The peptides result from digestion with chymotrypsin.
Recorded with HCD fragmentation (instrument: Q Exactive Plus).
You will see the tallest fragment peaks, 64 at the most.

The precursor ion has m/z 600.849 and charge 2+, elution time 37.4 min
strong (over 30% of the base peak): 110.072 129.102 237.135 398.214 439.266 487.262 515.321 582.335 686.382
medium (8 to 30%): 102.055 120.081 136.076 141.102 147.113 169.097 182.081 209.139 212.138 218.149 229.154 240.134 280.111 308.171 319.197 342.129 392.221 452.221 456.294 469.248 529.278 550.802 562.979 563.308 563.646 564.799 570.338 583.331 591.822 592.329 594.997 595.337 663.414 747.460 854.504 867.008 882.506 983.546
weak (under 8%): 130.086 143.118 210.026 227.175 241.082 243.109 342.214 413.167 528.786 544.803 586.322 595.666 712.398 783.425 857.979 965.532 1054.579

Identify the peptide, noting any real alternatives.
RLLSTDPVTAK (99%)

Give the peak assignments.
129.102  y1-H2O
130.086  y1-NH3
147.113  y1
218.149  y2
319.197  y3
392.221  b7^2+
515.321  y5
592.329  parent-NH3^2+
686.382  b6
783.425  b7
854.504  a8
882.506  b8
965.532  b9-H2O
983.546  b9
1054.579  b10